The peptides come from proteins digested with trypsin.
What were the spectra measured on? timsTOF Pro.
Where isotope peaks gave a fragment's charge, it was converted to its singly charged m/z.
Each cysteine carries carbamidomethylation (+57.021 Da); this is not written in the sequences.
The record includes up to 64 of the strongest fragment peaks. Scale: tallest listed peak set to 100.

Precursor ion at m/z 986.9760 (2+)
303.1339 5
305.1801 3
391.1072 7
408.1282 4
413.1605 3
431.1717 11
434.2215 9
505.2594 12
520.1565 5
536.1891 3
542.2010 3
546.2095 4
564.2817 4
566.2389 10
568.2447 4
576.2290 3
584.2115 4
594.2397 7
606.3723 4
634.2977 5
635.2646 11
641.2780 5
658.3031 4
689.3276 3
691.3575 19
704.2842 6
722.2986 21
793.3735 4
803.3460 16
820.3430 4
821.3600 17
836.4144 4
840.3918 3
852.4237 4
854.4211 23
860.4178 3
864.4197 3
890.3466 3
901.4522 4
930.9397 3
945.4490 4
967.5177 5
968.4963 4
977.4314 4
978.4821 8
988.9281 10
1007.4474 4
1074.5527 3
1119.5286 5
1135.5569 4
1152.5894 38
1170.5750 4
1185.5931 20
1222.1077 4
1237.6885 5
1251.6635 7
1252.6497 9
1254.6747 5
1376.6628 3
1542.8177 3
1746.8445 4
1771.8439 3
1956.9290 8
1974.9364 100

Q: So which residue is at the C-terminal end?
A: K, that is, lysine.

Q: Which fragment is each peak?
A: y3 +ASK at 305.1801 | y4 +E at 434.2215 | y5 +A at 505.2594 | y7 +SV at 691.3575 | y8 +Y at 854.4211 | y9 +L at 967.5177 | y11 +GQ at 1152.5894 | y12 +V at 1251.6635 | y15^2 +EYQ at 836.4144 | b4 at 431.1717 | b5 +Y at 594.2397 | b6 +Q at 722.2986 | b7 +V at 821.3600 | b10 +GQL at 1119.5286 | y11-17 at 1135.5569 | b4-18 at 413.1605 | b5-18 at 576.2290 | b6-18 at 704.2842 | b7-18 at 803.3460 | a7 at 793.3735

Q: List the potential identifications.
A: {"SVDEYQVGQLYSVAEASK": 0.99}

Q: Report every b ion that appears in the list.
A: b4, b5, b6, b7 and b10.

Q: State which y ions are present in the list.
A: y3, y4, y5, y7, y8, y9, y11, y12 and y15.

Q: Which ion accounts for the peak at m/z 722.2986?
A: m/z 722.2986 is due to b6, that is, the first 6 residues (SVDEYQ), charge 1+.

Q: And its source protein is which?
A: Phosphatidylinositol transfer protein alpha isoform (Pitpna, P53810), residues 14 to 31.